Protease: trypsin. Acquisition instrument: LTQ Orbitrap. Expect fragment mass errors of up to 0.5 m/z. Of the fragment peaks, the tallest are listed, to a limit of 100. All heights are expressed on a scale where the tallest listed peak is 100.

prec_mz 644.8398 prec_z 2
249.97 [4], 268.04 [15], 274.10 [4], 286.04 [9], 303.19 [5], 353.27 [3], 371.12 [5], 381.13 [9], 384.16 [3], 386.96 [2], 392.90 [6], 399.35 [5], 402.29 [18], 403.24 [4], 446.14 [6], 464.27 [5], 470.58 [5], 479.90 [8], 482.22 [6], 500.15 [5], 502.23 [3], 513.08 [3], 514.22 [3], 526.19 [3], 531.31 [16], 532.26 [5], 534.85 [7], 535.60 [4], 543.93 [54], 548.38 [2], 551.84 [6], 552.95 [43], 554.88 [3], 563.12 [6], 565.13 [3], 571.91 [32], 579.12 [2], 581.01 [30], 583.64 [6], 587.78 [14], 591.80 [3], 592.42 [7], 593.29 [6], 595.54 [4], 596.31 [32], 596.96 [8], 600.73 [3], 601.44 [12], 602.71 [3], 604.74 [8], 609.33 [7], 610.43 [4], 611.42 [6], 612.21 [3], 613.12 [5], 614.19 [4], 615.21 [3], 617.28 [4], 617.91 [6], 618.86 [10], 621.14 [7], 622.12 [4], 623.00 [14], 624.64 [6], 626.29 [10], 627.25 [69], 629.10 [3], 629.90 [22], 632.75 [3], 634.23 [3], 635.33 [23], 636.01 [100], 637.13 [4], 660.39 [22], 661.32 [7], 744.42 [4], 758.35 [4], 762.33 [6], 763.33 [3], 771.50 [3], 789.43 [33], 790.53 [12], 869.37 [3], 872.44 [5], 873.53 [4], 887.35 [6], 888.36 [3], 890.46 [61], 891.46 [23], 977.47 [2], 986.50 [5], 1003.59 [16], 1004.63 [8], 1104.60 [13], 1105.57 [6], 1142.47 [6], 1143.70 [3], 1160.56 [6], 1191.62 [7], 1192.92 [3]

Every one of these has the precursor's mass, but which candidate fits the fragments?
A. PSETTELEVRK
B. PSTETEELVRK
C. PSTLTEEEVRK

C
A count of matched b and y ions gives 13 for A, 14 for B and 22 for C.

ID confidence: 0.99
Peak labels: b3-H2O (268.04); b3 (286.04); y2 (303.19); b4-H2O (381.13); b4 (399.35); y3 (402.29); y3 isotope (403.24); b5-H2O (482.22); y4 (531.31); y4 isotope (532.26); y9-H2O++ (543.93); y9++ (552.95); b10++ (571.91); y10++ (596.31); precursor-H2O++ (636.01); y5 (660.39); y5 isotope (661.32); b7 (758.35); y6-H2O (771.50); y6 (789.43); y6 isotope (790.53); b8-H2O (869.37); y7-H2O (872.44); b8 (887.35); b8 isotope (888.36); y7 (890.46); y7 isotope (891.46); y8 (1003.59); y8 isotope (1004.63); y9 (1104.60); y9 isotope (1105.57); y10 (1191.62)